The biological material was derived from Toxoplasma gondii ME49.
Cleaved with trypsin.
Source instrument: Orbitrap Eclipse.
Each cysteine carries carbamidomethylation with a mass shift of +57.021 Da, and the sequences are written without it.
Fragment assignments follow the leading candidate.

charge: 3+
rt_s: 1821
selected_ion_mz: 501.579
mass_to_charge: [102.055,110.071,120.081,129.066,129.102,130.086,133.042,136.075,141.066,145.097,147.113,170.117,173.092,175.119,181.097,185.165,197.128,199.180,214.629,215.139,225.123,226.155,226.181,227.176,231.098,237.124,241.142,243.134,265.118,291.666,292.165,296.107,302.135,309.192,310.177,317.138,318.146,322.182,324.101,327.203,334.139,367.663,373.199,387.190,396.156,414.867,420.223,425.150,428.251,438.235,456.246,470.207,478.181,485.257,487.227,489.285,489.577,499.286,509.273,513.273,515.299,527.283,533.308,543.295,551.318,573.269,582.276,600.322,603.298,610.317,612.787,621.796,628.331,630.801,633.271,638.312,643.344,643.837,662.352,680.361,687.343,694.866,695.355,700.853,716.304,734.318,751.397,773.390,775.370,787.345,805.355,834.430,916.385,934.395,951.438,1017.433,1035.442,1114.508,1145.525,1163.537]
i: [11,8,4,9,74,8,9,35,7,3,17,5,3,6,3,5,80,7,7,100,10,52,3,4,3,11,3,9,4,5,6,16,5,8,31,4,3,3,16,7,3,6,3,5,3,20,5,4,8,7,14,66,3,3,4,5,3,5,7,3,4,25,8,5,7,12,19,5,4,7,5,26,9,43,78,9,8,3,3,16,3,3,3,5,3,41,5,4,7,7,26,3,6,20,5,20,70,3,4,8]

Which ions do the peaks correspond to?
a1 102.055
y1-H2O 129.102
y1-NH3 130.086
immonium C(cam) 133.042
immonium Y 136.075
int(AT-CO) 145.097
y1 147.113
int(AT) 173.092
a2 215.139
b2-H2O 225.123
int(PK) 226.155
int(TE) 231.098
int(TY-CO) 237.124
b2 243.134
int(TY) 265.118
y2-H2O 292.165
int(YC-CO) 296.107
int(TEA) 302.135
int(PKT-H2O) 309.192
y2 310.177
y4(2+) 317.138
int(YC) 324.101
int(PKT) 327.203
y5(2+) 367.663
int(TYC) 425.150
int(PKTE) 456.246
y3 470.207
int(PKTEA) 527.283
b5-H2O 551.318
y9-H2O(2+) 573.269
y9(2+) 582.276
y10-H2O(2+) 621.796
int(PKTEAT) 628.331
y10(2+) 630.801
y4 633.271
b6-H2O 680.361
y11(2+) 687.343
y5-H2O 716.304
y5 734.318
b7-H2O 751.397
y6-H2O 787.345
y6 805.355
y7-H2O 916.385
y7 934.395
y8-H2O 1017.433
y8 1035.442
y9-H2O 1145.525
y9 1163.537

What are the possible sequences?
ELPKTEATYCYK (0.99)

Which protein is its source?
SAG-related sequence SRS52A (SRS52A, A0A125YJA5), residues 259 to 270.

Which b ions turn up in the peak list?
b2.

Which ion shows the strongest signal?
Ion a2 is the peak at m/z 215.139: the first 2 residues (EL), charge 1+, minus CO.

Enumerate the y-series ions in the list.
y1, y2, y3, y4, y5, y6, y7, y8, y9, y10 and y11.